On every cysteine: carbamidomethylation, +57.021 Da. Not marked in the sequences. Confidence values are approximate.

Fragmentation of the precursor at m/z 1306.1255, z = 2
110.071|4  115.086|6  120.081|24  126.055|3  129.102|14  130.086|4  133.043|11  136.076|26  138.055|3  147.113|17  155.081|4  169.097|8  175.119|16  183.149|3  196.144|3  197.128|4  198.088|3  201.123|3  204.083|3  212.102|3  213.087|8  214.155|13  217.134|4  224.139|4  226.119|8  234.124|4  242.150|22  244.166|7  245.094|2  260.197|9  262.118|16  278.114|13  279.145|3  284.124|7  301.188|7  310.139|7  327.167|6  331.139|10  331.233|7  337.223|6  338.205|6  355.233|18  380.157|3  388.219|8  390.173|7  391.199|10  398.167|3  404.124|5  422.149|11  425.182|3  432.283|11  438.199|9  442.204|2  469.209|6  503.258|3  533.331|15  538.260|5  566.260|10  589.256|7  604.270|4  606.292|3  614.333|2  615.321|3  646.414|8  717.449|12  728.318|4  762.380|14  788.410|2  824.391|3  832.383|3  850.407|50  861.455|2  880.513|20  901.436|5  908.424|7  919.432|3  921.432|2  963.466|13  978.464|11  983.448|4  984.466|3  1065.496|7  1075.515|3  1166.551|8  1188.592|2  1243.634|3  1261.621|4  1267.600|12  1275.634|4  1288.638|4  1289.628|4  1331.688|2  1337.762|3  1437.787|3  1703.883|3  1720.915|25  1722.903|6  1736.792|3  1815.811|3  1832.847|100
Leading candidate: QLLYNFPPDQQTTSGAPFW[+31.9898]SGPK, probability 0.90
Molecular formula: C120H171N29O37 | Calculated mass: 2610.2391 Da | Precursor error: -1.0 ppm | Intensity explained: 59% | Cleavages seen: 13 of 22 | Source protein: E1 ubiquitin-activating enzyme (LOC118269427, A0A2H1X2R9) | Position in protein: 712-734
Annotation: 147.113: y1, 244.166: y2, 301.188: y3, 388.219: y4, 606.292: y5, 850.407: y7, 978.464: y9, 1065.496: y10, 1166.551: y11, 1267.600: y12, 1832.847: y17, 242.150: b2, 355.233: b3, 129.102: y1-H2O, 130.086: y1-NH3, 589.256: y5-NH3, 1815.811: y17-NH3, 908.424: y17-NH3(2+), 224.139: b2-H2O, 337.223: b3-H2O, 338.205: b3-NH3, 614.333: b5-H2O, 615.321: b5-NH3, 762.380: b6-NH3, 214.155: a2, 155.081: int GP, 169.097: int AP, 213.087: int PD, 226.119: int GAP, 234.124: int NF-CO, 262.118: int NF, 278.114: int YN, 310.139: int PPD, 391.199: int LYN, 425.182: int YNF, 438.199: int PPDQ, 566.260: int PPDQQ, 120.081: imm. F, 136.076: imm. Y

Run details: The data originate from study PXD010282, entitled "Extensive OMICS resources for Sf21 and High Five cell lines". Species in the dataset: Spodoptera frugiperda and Trichoplusia ni. Sample details: strain: Sf21; material: cells; extract: tryptic peptides, high pH reversed-phase prefractionated; method: MaxQuant Andromeda peak list, HCD FTMS. The enzyme used for digestion was trypsin. Fragment peaks have been charge-reduced to 1+ wherever their charge could be determined.